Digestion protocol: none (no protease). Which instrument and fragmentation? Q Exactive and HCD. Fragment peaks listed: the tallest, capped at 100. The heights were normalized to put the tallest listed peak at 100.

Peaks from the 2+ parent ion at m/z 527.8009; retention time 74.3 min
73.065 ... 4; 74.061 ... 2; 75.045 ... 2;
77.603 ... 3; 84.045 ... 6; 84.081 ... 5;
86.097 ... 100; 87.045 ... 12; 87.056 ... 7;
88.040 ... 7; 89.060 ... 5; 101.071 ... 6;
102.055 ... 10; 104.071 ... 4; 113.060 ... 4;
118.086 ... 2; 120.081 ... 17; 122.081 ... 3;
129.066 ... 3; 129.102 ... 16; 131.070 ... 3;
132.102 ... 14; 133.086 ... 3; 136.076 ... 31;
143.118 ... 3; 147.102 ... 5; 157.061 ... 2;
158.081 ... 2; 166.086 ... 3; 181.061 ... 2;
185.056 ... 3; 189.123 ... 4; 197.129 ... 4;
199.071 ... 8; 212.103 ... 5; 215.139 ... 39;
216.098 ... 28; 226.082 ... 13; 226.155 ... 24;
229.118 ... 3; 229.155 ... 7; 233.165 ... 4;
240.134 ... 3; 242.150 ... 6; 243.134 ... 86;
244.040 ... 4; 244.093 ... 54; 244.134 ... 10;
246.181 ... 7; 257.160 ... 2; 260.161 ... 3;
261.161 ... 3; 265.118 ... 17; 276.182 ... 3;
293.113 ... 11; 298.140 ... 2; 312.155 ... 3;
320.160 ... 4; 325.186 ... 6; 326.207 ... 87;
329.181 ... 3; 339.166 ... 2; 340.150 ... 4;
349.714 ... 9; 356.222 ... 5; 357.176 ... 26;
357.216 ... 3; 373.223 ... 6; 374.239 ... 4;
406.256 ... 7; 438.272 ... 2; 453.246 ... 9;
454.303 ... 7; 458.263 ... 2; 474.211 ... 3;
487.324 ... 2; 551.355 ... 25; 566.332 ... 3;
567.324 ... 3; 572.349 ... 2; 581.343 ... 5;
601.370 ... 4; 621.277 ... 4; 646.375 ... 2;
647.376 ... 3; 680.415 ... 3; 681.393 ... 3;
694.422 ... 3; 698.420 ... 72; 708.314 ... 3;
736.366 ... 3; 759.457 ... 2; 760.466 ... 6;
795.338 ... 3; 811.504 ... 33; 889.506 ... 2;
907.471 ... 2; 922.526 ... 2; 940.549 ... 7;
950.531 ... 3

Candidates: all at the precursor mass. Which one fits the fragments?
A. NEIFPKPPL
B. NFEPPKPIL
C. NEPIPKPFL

A - NEIFPKPPL.

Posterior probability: 99%
Annotation: 84.045 is E-18 immonium; 84.081 is K-17 immonium; 86.097 is L/I immonium; 87.056 is a1; 102.055 is E immonium; 120.081 is F immonium; 132.102 is y1; 215.139 is EI-28 internal; 216.098 is a2; 226.082 is b2-18; 226.155 is PK internal; 229.155 is y2; 233.165 is IF-28 internal; 243.134 is EI internal; 244.093 is b2; 261.161 is IF internal; 276.182 is y5(2+); 326.207 is y3; 329.181 is a3; 339.166 is b3-18; 340.150 is b3-17; 349.714 is y6(2+); 357.176 is b3; 373.223 is FPK internal; 406.256 is y7(2+); 453.246 is b8-18(2+); 454.303 is y4; 551.355 is y5; 681.393 is y6-17; 698.420 is y6; 811.504 is y7; 940.549 is y8